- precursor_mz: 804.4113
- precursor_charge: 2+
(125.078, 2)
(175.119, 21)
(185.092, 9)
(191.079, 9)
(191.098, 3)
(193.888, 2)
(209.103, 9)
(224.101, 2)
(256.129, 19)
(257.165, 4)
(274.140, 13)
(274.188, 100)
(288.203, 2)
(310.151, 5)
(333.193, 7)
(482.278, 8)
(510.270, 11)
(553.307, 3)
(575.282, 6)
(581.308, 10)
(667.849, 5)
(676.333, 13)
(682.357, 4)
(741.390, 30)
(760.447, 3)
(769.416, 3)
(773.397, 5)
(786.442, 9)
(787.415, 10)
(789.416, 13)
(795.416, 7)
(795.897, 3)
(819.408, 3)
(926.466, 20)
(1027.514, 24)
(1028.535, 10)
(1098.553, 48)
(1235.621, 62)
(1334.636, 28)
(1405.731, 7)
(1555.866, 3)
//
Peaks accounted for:
mz,ion
175.119,y1
274.188,y2
575.282,y5
676.333,y6
789.416,y7
926.466,y8
1027.514,y9
1098.553,y10
1235.621,y11
667.849,y12²⁺
1405.731,y13
274.140,b3
510.270,b5
581.308,b6
682.357,b7
819.408,b8
1334.636,b13
257.165,y2-NH3
185.092,b2-H2O
256.129,b3-H2O
482.278,a5
795.416,precursor-H2O²⁺
795.897,precursor-NH3²⁺
209.103,int(HA)
310.151,int(HAT)
Candidate peptides:
#1 TTAVHATHLTGEDVR, 99%
Theoretical neutral mass: 1606.8063 Da
Mass error: +1.1 ppm
Bonds covered: 11 of 14
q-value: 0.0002
From protein: 8-oxoguanine deaminase (SRIMR7_24830, A0ABY3Z5G1)
Location: 286-300
Taxon: Streptomyces rimosus

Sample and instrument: The analysed material came from Streptomyces rimosus subsp. rimosus. The sample: material: cells. Proteolytic enzyme: trypsin. Instrument for these spectra: Q Exactive HF. Where isotope peaks gave a fragment's charge, it was converted to its singly charged m/z.